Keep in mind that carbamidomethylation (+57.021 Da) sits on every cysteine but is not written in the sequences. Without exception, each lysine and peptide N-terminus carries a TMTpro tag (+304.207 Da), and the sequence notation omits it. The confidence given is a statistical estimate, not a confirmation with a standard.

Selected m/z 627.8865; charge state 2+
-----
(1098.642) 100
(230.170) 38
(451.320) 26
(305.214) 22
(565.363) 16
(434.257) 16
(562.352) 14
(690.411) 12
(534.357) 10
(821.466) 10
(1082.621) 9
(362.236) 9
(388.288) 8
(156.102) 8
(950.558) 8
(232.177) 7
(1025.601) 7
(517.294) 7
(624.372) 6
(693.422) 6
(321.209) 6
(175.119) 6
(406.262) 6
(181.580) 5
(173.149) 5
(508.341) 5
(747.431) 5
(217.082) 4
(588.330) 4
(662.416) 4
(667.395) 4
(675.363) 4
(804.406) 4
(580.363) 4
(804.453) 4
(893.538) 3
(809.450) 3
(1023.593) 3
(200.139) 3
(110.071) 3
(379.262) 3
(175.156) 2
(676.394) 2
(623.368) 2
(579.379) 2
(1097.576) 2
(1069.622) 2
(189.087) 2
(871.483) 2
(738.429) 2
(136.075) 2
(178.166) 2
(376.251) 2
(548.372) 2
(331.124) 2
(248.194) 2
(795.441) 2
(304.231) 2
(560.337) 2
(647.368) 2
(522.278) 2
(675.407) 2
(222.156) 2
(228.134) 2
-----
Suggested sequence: GTVQGGK [0.98]
Mods: only the fixed ones
Formula: C42[13C]14H97N11[15N]4O16
Monoisotopic mass: 1253.7589 Da
Error: -0.3 ppm
Matched intensity: 30%
Bonds covered: 5 of 6
Source protein: Cadherin-3 (Cdh3, P10287)
Taxon: Mus musculus
Order not shown by the fragments: T2-V3
Assigned peaks: 451.320 y1 | 508.341 y2 | 565.363 y3 | 693.422 y4 | 893.538 y6 | 362.236 b1 | 562.352 b3 | 690.411 b4 | 747.431 b5 | 804.453 b6 | 675.407 y4-H2O | 676.394 y4-NH3 | 534.357 a3 | 662.416 a4 | 305.214 cleaved tag

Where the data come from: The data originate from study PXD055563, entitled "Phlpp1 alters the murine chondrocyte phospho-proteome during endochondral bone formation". The sample comes from Mus musculus. Conditions of this sample: material: chondrocytes; extract: total protein (unenriched); fraction: 06. The peptides come from proteins digested with trypsin. MS/MS acquired on Orbitrap Fusion Lumos.